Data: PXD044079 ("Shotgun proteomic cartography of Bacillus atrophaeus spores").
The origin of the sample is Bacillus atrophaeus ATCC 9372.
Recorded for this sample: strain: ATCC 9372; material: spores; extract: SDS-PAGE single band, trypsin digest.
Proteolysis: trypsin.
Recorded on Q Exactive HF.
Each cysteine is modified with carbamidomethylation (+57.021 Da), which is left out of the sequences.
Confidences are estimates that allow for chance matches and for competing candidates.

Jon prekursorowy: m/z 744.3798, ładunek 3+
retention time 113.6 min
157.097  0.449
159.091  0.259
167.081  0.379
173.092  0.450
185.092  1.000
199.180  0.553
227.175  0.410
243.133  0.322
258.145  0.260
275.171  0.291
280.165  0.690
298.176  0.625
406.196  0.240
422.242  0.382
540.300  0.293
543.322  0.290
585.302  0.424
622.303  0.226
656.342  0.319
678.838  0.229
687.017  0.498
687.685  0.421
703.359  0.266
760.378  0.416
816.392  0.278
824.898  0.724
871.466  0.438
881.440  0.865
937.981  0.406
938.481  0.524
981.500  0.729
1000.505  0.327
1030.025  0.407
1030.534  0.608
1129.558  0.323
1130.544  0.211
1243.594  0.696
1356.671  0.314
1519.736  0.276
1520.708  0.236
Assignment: TAPSILEYLNEESKAYFQK
How sure: 0.99
Next best: n/a
Modified residues: none
Elemental formula: C102H155N23O33
Calculated mass: 2230.1158 Da
Precursor mass error: +0.8 ppm
Matched intensity: 90%
Bonds covered: 15 of 18
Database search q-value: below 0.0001
Source protein: Histidine--tRNA ligase (hisS, A0ABM5LZI4)
Residues the ladder does not order: T1-A2, S13-K14, Q18-K19
Fragment ions: 185.092: internal PS | 881.440: y(14)++ | 981.500: y(16)++ | 824.898: y(13)++ | 1243.594: y(10) | 280.165: internal PSI-H2O | 298.176: internal PSI | 1030.534: y(17)++ iso1 | 199.180: internal IL-CO | 938.481: y(15)++ iso1 | 687.017: y(17)+++ | 173.092: b(2) | 157.097: internal PS-CO | 871.466: y(7) | 585.302: y(4) | 760.378: y(12)++ | 227.175: internal IL | 1030.025: y(17)++ | 937.981: y(15)++ | 422.242: y(3) | 167.081: internal PS-H2O | 1000.505: y(8) | 1129.558: y(9) | 243.133: internal LE | 656.342: y(5) | 1356.671: y(11) | 540.300: internal PSILE | 275.171: y(2) | 816.392: y(13)-NH3++ | 1519.736: y(12) | 258.145: y(2)-NH3 | 406.196: internal LEY | 678.838: y(11)++ | 622.303: y(10)++